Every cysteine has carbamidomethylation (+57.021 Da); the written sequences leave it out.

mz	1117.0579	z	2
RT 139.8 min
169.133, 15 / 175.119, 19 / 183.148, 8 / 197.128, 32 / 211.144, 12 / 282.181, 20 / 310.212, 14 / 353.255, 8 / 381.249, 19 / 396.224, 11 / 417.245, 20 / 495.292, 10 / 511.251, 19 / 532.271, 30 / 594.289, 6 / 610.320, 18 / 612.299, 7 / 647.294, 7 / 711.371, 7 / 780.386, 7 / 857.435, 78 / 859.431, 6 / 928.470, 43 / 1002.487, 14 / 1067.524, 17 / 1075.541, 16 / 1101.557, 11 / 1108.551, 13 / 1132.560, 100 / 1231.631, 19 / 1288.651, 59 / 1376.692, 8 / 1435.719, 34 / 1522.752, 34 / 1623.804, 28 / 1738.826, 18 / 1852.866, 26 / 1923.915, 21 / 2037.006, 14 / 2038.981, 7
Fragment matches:
ion	m/z
y1 +R	175.119
y3 +LE	417.245
y4 +D	532.271
y5 +D	647.294
y7 +PL	857.435
y8 +A	928.470
y9 +F	1075.541
y10 +G	1132.560
y11 +V	1231.631
y12 +G	1288.651
y13 +F	1435.719
y14 +S	1522.752
y15 +T	1623.804
y16 +D	1738.826
y17 +N	1852.866
y18 +A	1923.915
y19 +L	2037.006
y20++ +P	1067.524
b2 +VP	197.128
b3 +L	310.212
b4 +A	381.249
b5 +N	495.292
b6 +D	610.320
b7 +T	711.371
b10 +SFG	1002.487
b11 +V	1101.557
b14 +GFA	1376.692
b8-H2O	780.386
a2	169.133
a4	353.255
precursor-NH3++	1108.551
int(PL-CO)	183.148
int(PL)	211.144
int(PLA)	282.181
int(PLAN)	396.224
int(PLAND)	511.251
int(PLANDT)	612.299
Rank 1: VPLANDTSFGVGFAPLDDLER
Posterior probability: 0.99
PTMs: none | Monoisotopic mass: 2232.1063 Da | Cleavages seen: 18 of 20 | Source protein: Probable S-adenosylmethionine synthase (mat, O67275)

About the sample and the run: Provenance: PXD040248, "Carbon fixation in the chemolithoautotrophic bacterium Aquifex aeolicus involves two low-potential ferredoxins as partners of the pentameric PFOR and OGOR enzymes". The material is from Aquifex aeolicus. Conditions of this sample: strain: VF5; material: cells; medium: SME mineral medium with thiosulfate under H2/CO2; time: late exponential phase; extract: total protein extract (5% SDS), S-Trap digestion. The proteins underwent trypsin digestion. Recorded with HCD fragmentation (instrument: Q Exactive).